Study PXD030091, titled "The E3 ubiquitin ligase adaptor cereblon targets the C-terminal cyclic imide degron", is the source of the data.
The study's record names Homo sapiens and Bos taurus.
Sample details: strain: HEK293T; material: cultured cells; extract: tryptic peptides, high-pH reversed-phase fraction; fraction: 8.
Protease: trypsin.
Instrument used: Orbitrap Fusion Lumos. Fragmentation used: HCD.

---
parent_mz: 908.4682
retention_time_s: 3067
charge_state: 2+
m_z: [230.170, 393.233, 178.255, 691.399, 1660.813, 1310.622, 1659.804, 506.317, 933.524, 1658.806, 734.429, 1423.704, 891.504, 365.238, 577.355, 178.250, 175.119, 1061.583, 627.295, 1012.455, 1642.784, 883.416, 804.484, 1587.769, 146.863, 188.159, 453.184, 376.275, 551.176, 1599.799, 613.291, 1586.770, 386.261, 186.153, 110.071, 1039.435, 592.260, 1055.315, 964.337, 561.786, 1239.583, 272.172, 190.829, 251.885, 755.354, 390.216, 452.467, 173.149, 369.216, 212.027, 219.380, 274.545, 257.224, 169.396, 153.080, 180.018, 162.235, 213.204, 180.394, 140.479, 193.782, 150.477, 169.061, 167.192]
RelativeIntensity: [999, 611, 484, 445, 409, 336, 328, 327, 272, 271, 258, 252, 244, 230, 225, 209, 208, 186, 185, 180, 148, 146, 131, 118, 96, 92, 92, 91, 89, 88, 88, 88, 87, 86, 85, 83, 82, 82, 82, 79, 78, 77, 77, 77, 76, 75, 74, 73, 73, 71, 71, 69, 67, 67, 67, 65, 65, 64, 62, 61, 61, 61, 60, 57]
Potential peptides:
- (+229.16)-YLANIEQQHGNSGR (0.99)
Modified residues: a TMT 6/10/11-plex tag on the N-terminus; Elemental formula: C74[13C]4H123N24[15N]O25; Matched intensity: 49%; Backbone bonds with an ion: 9 of 13; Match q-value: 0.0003; Protein: Nuclear pore complex protein Nup50 (NUP50, Q9UKX7); Residues: 193-206; Organism: Homo sapiens; Residues whose order the peaks leave open: H9-G13
Fragment assignments:
  110.071 imm(H)
  175.119 y1
  230.170 cleaved tag
  365.238 a1
  393.233 b1
  506.317 b2
  577.355 b3
  627.295 y6
  691.399 b4
  755.354 y7
  804.484 b5
  883.416 y8
  933.524 b6
  1012.455 y9
  1061.583 b7
  1239.583 y11
  1310.622 y12
  1423.704 y13